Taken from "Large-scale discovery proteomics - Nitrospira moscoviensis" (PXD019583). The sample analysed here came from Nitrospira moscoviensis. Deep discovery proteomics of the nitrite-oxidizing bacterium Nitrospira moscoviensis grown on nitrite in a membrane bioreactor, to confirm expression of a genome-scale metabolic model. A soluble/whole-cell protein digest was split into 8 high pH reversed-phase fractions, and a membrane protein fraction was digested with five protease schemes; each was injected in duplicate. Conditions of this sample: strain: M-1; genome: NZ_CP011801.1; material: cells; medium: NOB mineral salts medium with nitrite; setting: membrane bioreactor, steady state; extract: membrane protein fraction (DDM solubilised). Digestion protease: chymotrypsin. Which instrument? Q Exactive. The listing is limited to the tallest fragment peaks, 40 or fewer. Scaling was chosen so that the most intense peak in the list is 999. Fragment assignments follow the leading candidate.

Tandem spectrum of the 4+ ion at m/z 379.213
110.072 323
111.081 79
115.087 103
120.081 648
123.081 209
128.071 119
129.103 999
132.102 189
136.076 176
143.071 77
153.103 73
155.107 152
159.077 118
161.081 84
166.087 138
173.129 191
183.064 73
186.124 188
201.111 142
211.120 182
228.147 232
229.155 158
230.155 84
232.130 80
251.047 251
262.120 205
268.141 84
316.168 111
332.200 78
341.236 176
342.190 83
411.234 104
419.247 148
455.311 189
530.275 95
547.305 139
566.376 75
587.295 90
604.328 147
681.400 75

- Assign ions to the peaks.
  132.102 [y1], 211.120 [b2-17], 228.147 [b2], 332.200 [b6-18^2], 341.236 [b3], 342.190 [internal GQR], 411.234 [b8-18^2], 419.247 [y3], 530.275 [y4-17], 547.305 [y4], 566.376 [b5], 587.295 [y5-17], 604.328 [y5], 681.400 [b6]

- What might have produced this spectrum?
  - ARIPKDASAGQRML (confidence 99%)

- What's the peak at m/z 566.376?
  m/z 566.376 corresponds to b5, i.e. the first 5 residues (ARIPK), charge 1+.

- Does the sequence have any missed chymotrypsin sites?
  Zero.